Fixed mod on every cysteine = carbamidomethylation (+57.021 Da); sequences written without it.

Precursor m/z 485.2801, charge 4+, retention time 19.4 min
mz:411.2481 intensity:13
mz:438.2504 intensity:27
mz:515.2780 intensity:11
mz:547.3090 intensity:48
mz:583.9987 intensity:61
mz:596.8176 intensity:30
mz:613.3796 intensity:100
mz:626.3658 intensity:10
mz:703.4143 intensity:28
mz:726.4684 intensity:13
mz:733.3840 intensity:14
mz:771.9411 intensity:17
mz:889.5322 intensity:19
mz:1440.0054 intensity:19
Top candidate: AVQPHSSTKLYLPKVNR, 90%
Modified residues: none
Explained intensity: 61%
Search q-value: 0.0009
Stretches of unproven order: A1-Q3, T8-L10, P13-R17
Annotation: 411.25 is y10+++ | 515.28 is b5-H2O | 547.31 is y14+++ | 613.38 is y5 | 703.41 is y12++ | 726.47 is y6 | 771.94 is y13++ | 889.53 is y7

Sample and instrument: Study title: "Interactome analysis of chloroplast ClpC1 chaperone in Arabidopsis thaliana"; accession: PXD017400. Taxon: Arabidopsis thaliana. Experimental condition: material: rosette leaf, StrepTactin affinity eluate. Proteolysis: trypsin. Instrument = Q Exactive.